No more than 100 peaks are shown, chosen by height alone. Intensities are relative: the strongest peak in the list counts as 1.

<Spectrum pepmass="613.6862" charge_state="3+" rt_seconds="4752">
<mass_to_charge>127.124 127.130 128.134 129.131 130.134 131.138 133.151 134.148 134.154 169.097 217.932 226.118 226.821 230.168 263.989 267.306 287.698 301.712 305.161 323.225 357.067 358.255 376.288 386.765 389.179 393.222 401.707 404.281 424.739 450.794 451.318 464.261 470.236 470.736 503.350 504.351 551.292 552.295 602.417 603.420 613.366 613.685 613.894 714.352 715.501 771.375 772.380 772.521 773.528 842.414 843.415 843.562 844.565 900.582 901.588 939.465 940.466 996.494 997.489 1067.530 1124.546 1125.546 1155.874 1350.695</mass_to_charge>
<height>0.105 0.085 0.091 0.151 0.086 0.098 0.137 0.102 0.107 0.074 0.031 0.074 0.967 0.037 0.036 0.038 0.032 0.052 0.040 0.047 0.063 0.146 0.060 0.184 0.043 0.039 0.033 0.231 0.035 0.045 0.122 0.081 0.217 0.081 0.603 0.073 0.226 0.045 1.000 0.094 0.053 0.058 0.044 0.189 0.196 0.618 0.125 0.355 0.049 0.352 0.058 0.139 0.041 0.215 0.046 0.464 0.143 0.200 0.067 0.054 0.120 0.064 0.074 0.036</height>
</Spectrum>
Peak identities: reporter ion = 127.124, reporter ion = 127.130, reporter ion = 128.134, reporter ion = 129.131, reporter ion = 130.134, reporter ion = 131.138, reporter ion = 133.151, reporter ion = 134.148, reporter ion = 134.154, int(PA) = 169.097, int(AGP) = 226.118, y2-NH3 = 305.161, a1 = 376.288, int(PAGY) = 389.179, y3 = 393.222, b1 = 404.281, y4 = 464.261, y9²⁺ = 470.236, y9²⁺ iso1 = 470.736, b2 = 503.350, b2 iso1 = 504.351, y5 = 551.292, y5 iso1 = 552.295, b3 = 602.417, b3 iso1 = 603.420, parent³⁺ = 613.685, y6 = 714.352, b4 = 715.501, y7 = 771.375, y7 iso1 = 772.380, b5 = 772.521, b5 iso1 = 773.528, y8 = 842.414, y8 iso1 = 843.415, b6 = 843.562, b6 iso1 = 844.565, b7 = 900.582, b7 iso1 = 901.588, y9 = 939.465, y9 iso1 = 940.466, y10 = 996.494, y10 iso1 = 997.489, y11 = 1067.530, y12 = 1124.546, y12 iso1 = 1125.546
Proposed sequence: [TMTpro]-VVVLGAGPAGYSAAFR, probability 99%
Formula: C79[13C]7H136N20[15N]2O22
Calculated monoisotopic mass: 1838.0375 Da
Mass error: -0.4 ppm
Intensity explained: 78%
Bond coverage: 13 of 15
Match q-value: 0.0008
Peptide ends: one end was not made by the enzyme
Stretches of unproven order: A14-R16

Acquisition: Proteolysis: trypsin. The data come from Orbitrap Fusion Lumos.